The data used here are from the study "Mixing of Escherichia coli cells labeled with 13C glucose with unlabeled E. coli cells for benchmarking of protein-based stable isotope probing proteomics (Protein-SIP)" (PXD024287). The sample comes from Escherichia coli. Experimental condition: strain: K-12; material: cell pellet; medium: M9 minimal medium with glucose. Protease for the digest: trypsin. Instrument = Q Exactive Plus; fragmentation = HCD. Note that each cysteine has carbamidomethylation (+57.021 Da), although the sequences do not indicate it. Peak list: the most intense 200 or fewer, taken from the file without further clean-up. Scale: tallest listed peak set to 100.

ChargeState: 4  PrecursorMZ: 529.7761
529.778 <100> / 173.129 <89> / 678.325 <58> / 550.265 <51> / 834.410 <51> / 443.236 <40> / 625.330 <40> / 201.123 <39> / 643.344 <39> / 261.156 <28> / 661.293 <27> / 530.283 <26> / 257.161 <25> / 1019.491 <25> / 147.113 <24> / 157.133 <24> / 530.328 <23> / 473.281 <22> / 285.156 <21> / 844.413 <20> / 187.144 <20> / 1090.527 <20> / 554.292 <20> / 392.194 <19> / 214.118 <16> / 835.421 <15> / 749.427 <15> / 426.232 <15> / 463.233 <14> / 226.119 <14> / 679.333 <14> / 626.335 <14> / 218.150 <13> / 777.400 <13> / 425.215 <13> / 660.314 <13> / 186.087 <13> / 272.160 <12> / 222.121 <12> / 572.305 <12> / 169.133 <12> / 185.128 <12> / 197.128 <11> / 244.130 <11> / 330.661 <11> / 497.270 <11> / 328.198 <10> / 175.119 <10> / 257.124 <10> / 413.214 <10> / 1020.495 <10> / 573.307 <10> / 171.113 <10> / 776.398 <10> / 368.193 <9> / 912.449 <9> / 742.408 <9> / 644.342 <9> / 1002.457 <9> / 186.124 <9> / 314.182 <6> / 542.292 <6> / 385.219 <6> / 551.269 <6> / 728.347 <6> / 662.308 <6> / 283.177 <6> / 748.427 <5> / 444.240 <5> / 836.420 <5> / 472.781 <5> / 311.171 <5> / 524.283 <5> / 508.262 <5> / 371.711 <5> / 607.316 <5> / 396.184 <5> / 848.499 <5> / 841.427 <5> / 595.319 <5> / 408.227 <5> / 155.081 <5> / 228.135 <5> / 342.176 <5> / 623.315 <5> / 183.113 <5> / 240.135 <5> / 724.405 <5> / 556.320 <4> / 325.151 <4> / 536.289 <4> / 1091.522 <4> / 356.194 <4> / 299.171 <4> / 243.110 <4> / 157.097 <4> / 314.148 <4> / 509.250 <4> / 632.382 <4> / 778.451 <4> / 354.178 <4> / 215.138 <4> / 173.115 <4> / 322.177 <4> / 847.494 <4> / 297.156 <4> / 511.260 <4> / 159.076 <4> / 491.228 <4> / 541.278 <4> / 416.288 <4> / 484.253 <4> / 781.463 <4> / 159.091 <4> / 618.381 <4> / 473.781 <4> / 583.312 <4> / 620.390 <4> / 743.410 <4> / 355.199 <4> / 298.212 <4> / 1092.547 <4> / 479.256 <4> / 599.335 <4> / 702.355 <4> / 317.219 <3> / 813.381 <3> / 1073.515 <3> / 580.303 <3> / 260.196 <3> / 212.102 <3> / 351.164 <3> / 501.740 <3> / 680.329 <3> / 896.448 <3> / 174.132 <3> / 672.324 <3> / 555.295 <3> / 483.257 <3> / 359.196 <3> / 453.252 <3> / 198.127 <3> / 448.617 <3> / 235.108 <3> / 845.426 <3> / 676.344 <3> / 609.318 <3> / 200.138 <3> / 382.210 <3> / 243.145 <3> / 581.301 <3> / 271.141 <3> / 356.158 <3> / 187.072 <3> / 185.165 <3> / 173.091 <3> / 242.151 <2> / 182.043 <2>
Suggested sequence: SLATAAGAVAGGVAGQGVQSAMNK (prob. 99%)
Modifications: none
Formula: C87H150N28O31S
Share of listed intensity explained: 62%
Protein's organism: Escherichia coli
Measured neutral mass: 2115.075 Da
Order not fixed by the main ion series: S1-L2, T4-G7, A10-V13, G15-Q16
Peak identities: y1 147.113, int(AT-H2O) 155.081, int(GV) 157.097, int(LA-CO) 157.133, int(SA) 159.076, int(AV) 171.113, int(AT) 173.091, a2 173.129, a2 iso1 174.132, b2-H2O 183.113, int(LA) 185.128, int(GQ) 186.087, int(VQ-CO) 200.138, b2 201.123, int(GGV) 214.118, int(VQ) 228.135, int(AVA) 242.151, int(GQG) 243.110, y2-H2O 243.145, y2-NH3 244.130, int(AGQ) 257.124, y2 261.156, int(AAGA) 271.141, b3 272.160, int(QGV) 285.156, int(AGAV) 299.171, int(AGQG) 314.148, y6-H2O++ 330.661, int(GQGV) 342.176, b4-H2O 355.199, int(VAGQ) 356.194, y3 392.194, int(QGVQ) 413.214, b5-H2O 426.232, y4 463.233, b6-H2O 497.270, y10-NH3++ 501.740, parent++++ 529.778, y5 550.265, y5 iso1 551.269, b7-H2O 554.292, b7-H2O iso1 555.295, b7 572.305, b8-H2O 625.330, b8-H2O iso1 626.335, b8 643.344, b8 iso1 644.342, y6-H2O 660.314, y6-NH3 661.293, y6 678.325, y6 iso1 679.333, b9-H2O 724.405, b9 742.408, b9 iso1 743.410, y7 777.400, y8 834.410, y8 iso1 835.421, y8 iso2 836.420, y10-NH3 1002.457, y10 1019.491, y10 iso1 1020.495, y11-NH3 1073.515, y11 1090.527, y11 iso1 1091.522